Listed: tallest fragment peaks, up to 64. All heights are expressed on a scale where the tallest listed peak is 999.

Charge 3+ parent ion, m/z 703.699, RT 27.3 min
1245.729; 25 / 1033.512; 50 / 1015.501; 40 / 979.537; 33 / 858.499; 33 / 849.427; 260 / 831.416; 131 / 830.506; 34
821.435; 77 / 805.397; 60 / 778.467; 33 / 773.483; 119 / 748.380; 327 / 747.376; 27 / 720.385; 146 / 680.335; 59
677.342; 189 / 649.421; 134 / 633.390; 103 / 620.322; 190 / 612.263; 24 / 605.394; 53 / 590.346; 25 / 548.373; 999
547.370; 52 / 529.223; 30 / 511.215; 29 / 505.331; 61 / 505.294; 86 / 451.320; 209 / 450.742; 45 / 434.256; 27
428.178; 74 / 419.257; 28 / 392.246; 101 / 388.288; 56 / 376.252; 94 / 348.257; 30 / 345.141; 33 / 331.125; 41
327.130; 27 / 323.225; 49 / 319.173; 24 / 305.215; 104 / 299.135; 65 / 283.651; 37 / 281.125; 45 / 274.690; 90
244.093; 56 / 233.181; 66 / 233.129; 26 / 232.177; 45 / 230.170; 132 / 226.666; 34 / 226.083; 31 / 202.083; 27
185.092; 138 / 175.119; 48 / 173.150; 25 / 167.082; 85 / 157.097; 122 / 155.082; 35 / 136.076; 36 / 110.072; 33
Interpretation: (tmtpro)-AEDGATPSPSNETPK(tmtpro)
Match probability: 0.99
Elemental formula: C77[13C]14H147N19[15N]4O33
Calculated mass: 2108.0883 Da
Cleavages seen: 12 of 14
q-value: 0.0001
Protein: Myristoylated alanine-rich C-kinase substrate (MARCKS, P29966)
Protein positions: 138-152
Organism: Homo sapiens
Neutral mass: 2108.075 Da
Matched peaks: 548.373 y2+ | 748.380 b5+ | 849.427 b6+ | 451.320 y1+ | 620.322 b3+ | 677.342 b4+ | 720.385 a5+ | 185.092 int PS | 649.421 y3+ | 831.416 b6-H2O+ | 157.097 int PS-CO | 305.215 tag ion | 376.252 b1+ | 274.690 y2++ | 505.294 b2+ | 167.082 int PS-H2O | 821.435 a6+ | 428.178 int PSNE | 299.135 int PSN | 244.093 int NE | 1033.512 b8+ | 281.125 int PSN-H2O | 331.125 int SNE | 1015.501 b8-H2O+ | 979.537 y6+ | 345.141 int NET | 778.467 y4+ | 226.083 int NE-H2O | 348.257 a1+ | 529.223 int PSNET | 327.130 int NET-H2O | 202.083 int SN | 612.263 int PSPSNE

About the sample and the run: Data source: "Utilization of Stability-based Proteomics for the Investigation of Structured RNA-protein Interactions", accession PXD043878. Source organism: Homo sapiens. Proteins were cut into peptides with trypsin. The instrument in this experiment was Orbitrap Exploris 480; ions were fragmented by HCD.